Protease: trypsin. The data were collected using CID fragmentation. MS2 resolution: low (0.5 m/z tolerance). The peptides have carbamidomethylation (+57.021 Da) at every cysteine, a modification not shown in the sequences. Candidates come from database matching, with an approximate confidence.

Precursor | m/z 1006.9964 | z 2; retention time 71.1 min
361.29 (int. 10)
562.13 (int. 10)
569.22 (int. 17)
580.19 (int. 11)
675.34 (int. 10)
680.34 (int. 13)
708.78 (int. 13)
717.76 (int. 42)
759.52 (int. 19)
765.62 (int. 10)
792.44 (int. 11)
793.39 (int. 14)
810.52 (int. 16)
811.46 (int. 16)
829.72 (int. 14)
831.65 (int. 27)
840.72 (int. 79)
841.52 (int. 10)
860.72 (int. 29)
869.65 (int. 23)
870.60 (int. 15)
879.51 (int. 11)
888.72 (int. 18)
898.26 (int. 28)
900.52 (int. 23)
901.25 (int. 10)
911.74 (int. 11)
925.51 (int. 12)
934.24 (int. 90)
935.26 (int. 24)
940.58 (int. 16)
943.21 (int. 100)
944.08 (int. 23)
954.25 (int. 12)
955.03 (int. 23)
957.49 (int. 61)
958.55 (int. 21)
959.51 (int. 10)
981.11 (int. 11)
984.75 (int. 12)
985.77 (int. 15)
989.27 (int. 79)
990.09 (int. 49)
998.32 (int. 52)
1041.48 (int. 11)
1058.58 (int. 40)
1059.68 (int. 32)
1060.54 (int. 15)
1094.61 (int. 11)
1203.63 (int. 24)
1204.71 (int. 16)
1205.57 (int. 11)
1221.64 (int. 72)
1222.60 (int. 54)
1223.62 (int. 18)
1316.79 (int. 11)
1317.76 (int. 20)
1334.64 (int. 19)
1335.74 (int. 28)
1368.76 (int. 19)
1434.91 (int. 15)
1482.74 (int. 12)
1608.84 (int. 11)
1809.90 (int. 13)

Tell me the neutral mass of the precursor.
Neutral mass = 2 × (m/z − 1.00728) = 2011.978 Da.

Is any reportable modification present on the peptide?
Modifications to report: none.

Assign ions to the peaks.
562.13: b5-H2O
580.19: b5
717.76: y12++
792.44: b7
840.72: y14++
869.65: b15++
900.52: y7
934.24: b16++
957.49: y8
958.55: y8 13C
998.32: prec-H2O++
1058.58: y9
1059.68: y9 13C
1203.63: y10-H2O
1204.71: y10-H2O 13C
1221.64: y10
1222.60: y10 13C
1334.64: y11
1608.84: b14

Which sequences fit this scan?
AFDMDVLYTGPNRKEEK
Chance of being right: 90%

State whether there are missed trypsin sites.
Count: 2. Location: after R13 and K14.

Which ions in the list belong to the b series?
b5, b7, b14, b15 and b16.